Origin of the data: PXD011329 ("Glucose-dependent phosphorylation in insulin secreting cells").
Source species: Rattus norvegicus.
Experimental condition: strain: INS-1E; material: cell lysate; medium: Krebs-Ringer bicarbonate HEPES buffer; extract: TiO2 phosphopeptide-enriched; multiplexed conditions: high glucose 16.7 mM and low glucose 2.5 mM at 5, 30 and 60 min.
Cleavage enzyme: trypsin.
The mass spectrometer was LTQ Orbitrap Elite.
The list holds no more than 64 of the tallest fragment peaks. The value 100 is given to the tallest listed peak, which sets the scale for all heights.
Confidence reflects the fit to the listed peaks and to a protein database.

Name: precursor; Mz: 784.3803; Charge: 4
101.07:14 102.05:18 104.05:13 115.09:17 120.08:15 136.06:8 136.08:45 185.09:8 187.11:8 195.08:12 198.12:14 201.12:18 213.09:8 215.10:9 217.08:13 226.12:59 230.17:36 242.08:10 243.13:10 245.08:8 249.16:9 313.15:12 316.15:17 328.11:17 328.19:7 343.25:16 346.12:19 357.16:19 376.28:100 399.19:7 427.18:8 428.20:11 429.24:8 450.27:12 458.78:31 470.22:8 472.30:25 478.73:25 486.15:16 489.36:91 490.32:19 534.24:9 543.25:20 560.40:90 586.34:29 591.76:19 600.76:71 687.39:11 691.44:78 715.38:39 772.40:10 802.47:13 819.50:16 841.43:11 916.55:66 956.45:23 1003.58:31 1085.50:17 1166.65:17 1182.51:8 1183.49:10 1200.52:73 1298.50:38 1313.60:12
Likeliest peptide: [TMT6plex]-LENEGS[Phospho]DEDIETDVLYSPQMALK[TMT6plex] (0.99)
Mods: a TMT 6/10/11-plex tag on the N-terminus, phosphorylation on S6 and a TMT 6/10/11-plex tag on K23; Chemical formula: C126[13C]8H215N28[15N]2O51PS; Bond coverage: 14 of 22; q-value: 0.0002; Measured neutral mass: 3133.492 Da
Assigned peaks:
immonium Q: 101.07
immonium E: 102.05
immonium M: 104.05
immonium Y: 136.08
SP internal: 185.09
DV-CO internal: 187.11
PQ-CO internal: 198.12
DV internal: 215.10
TD internal: 217.08
PQ internal: 226.12
tag ion: 230.17
IE internal: 243.13
DE internal: 245.08
SPQ internal: 313.15
TDV internal: 316.15
ETD-H2O internal: 328.11
DVL internal: 328.19
b1: 343.25
ETD internal: 346.12
PQM internal: 357.16
y1: 376.28
PQMA internal: 428.20
TDVL internal: 429.24
y6-NH3++: 450.27
y6++: 458.78
b2: 472.30
y2: 489.36
y3: 560.40
b3: 586.34
a4: 687.39
y4: 691.44
b4: 715.38
b5: 772.40
y5-NH3: 802.47
y5: 819.50
b6-H3PO4: 841.43
y6: 916.55
b7-H3PO4: 956.45
y7: 1003.58
b8-H3PO4: 1085.50
y8: 1166.65
b9-H3PO4: 1200.52
b9: 1298.50
b10-H3PO4: 1313.60